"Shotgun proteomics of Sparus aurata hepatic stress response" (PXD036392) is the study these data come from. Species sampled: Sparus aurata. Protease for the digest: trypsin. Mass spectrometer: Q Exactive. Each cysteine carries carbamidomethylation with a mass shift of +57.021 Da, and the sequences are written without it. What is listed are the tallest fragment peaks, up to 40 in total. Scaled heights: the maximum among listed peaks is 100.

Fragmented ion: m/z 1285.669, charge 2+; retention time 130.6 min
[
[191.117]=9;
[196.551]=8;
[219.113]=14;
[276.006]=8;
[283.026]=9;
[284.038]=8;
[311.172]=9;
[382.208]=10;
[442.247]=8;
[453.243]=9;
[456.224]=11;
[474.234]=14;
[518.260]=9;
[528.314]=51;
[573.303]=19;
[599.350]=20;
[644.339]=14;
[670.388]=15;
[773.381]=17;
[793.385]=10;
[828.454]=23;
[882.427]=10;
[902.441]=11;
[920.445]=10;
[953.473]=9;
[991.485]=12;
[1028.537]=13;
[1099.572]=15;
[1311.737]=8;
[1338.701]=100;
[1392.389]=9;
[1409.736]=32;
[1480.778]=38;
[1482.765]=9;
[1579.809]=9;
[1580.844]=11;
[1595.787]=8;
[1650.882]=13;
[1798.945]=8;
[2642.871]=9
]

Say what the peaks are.
528.314 [y6], 599.350 [y7 +A], 670.388 [y8 +A], 828.454 [y10 +SA], 1028.537 [y12 +AE], 1099.572 [y13 +A], 1338.701 [y16 +PAA], 1409.736 [y17 +A], 1480.778 [y18 +A], 1650.882 [y20 +AV], 219.113 [b2 +AF], 518.260 [b5 +LAD], 773.381 [b8 +PSA], 920.445 [b9 +F], 991.485 [b10 +A], 902.441 [b9-H2O], 191.117 [a2], 311.172 [AAPA internal], 382.208 [PAAAA internal], 474.234 [PSAFA internal], 573.303 [PSAFAV internal]

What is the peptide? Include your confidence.
AFLADPSAFAVAAPAAAAESAAAPAAAAK (high)